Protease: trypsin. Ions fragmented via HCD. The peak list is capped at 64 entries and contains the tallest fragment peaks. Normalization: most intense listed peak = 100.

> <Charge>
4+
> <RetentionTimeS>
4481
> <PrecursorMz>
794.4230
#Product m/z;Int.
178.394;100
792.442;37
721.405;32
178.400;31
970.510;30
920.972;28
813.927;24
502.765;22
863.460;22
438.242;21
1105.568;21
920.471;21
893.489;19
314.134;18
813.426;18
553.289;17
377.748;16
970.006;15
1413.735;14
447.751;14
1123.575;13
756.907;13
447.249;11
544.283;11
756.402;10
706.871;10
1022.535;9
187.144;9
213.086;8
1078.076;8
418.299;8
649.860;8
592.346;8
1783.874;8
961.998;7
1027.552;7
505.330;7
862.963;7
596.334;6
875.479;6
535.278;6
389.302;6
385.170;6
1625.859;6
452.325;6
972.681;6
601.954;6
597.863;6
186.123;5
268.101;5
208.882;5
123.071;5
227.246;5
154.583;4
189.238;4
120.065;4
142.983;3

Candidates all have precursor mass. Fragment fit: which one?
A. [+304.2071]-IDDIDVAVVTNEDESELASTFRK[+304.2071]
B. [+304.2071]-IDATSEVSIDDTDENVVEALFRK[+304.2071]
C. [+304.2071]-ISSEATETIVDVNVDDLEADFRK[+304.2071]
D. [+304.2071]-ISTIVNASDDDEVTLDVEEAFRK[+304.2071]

The answer is [+304.2071]-ISSEATETIVDVNVDDLEADFRK[+304.2071], option C. b and y ions matched to peaks: 2 for A, 5 for B, 15 for C and 3 for D.

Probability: 0.99
Fragment ions: 377.748 = y3++, 418.299 = b1, 505.330 = b2, 706.871 = y9++, 721.405 = b4, 756.402 = y10++, 756.907 = y10++ M+1, 792.442 = b5, 813.426 = y11++, 813.927 = y11++ M+1, 862.963 = y12++, 875.479 = b6-H2O, 893.489 = b6, 920.471 = y13++, 920.972 = y13++ M+1, 970.006 = y14++, 970.510 = y14++ M+1, 1022.535 = b7, 1105.568 = b8-H2O, 1123.575 = b8, 1625.859 = y11